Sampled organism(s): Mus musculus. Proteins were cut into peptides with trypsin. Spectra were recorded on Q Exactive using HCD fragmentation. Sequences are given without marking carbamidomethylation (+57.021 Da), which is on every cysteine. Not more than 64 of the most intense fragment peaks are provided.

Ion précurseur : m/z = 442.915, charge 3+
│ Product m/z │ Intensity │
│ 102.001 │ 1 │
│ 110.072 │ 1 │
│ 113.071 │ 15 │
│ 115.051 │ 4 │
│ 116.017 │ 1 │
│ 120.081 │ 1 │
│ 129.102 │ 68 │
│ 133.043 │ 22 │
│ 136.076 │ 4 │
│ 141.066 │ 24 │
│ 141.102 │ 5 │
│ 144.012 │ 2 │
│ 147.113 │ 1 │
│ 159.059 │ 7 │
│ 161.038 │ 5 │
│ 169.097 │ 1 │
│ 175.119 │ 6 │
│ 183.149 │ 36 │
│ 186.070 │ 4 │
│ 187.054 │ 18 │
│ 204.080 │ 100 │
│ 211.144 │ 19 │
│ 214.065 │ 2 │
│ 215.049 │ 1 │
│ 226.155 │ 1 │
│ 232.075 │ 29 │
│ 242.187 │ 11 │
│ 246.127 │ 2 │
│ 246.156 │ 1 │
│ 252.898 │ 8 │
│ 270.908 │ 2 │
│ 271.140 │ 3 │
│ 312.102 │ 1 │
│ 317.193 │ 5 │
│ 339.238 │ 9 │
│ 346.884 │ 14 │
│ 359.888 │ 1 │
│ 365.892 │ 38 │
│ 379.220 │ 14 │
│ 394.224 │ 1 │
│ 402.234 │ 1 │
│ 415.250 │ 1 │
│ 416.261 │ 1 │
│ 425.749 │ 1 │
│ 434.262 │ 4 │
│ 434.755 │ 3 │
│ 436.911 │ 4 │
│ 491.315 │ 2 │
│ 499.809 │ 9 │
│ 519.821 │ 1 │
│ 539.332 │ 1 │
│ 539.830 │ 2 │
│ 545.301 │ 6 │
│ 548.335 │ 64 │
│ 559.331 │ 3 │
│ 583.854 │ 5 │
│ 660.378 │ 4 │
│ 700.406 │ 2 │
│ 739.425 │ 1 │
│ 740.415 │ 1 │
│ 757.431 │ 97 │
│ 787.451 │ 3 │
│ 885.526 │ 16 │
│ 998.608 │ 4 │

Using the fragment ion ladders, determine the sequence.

Neutral precursor mass: 1325.723 Da, from m/z 442.915 at charge 3+.

y series, read from the C-terminus, beginning at water plus a proton (19.018):
y1 175.119: +156.101 = R
y2 246.156: +71.037 = A
y3 317.193: +71.037 = A
y ion 559.331: +242.138 = a gap that may be E + L/I, or K + N (this step gives no order)
y ion 660.378: +101.047 = T
y ion 757.431: +97.053 = P
y ion 885.526: +128.095 = K
y ion 998.608: +113.082 = L/I
Difference between MH+ and the last y ion: 328.12 = a gap that this step does not resolve

Together the steps give [328.12 Da]LKPT[242.138 Da]AAR, with each open stretch written as its mass. I and L are not distinguished.

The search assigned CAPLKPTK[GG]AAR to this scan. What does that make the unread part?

328.12 = C[Carbamidomethyl]AP (calculated 328.121)
242.138 = K[GG] (calculated 242.138)
Whole peptide: calculated 1325.724 Da, measured 1325.723.

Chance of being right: 99%
Assignments: {"204.08": "a2", "757.43": "y6", "548.34": "y9++", "365.89": "y9+++", "183.15": "int. PL-CO", "232.08": "b2", "133.04": "a1", "211.14": "int. PL", "885.53": "y7", "379.22": "y6++", "242.19": "int. LK", "339.24": "int. PLK", "499.81": "y8++", "175.12": "y1", "583.85": "y10++", "317.19": "y3", "141.10": "int. AP-CO", "436.91": "parent-H2O+++", "434.26": "y7-H2O++", "660.38": "y5", "998.61": "y8", "434.76": "y7-NH3++", "559.33": "y4", "539.83": "y9-H2O++ iso1", "214.07": "b2-H2O", "169.10": "int. AP", "246.16": "y2", "739.43": "y6-H2O", "539.33": "y9-H2O++", "226.16": "int. KP"}